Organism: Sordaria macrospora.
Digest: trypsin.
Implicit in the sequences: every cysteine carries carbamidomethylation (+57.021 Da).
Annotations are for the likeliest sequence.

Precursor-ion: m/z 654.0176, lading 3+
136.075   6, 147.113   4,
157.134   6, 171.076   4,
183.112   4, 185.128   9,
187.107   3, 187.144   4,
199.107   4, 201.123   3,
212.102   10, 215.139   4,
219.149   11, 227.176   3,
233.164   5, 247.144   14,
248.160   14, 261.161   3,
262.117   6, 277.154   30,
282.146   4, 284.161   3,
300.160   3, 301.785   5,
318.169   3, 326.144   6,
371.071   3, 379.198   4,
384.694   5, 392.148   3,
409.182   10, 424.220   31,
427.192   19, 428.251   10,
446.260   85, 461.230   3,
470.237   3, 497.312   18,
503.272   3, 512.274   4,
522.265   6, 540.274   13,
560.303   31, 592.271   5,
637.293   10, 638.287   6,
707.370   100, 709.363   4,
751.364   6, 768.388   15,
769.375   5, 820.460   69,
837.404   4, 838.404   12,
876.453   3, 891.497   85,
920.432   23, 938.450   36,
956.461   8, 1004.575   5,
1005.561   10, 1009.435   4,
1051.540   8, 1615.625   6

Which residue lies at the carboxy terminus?
K, that is, lysine.

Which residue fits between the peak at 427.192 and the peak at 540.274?
Gap 113.082: leucine or isoleucine (L/I), residue mass 113.084.

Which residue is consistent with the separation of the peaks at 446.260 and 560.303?
Here the gap is 114.043, a match for asparagine (N) with its residue mass of 114.043.

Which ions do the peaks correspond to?
147.113 = y1 +K | 248.160 = y2 +T | 446.260 = y4 +PT | 560.303 = y5 +N | 707.370 = y6 +F | 820.460 = y7 +L | 891.497 = y8 +A | 1004.575 = y9 +L | 212.102 = b2 +PN | 326.144 = b3 +N | 427.192 = b4 +T | 540.274 = b5 +I | 768.388 = b7 +DI | 956.461 = b9 +ST | 428.251 = y4-H2O | 409.182 = b4-H2O | 522.265 = b5-H2O | 637.293 = b6-H2O | 751.364 = b7-NH3 | 837.404 = b8-H2O | 938.450 = b9-H2O | 1051.540 = b10-H2O | 157.134 = internal LA-CO | 183.112 = internal IS-H2O | 185.128 = internal LA | 187.144 = internal TI-CO | 199.107 = internal PT | 201.123 = internal IS | 215.139 = internal TI | 233.164 = internal LF-CO | 261.161 = internal LF | 262.117 = internal FN

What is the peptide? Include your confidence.
* PNNTIDISTLALFNPTTK (prob. 99%)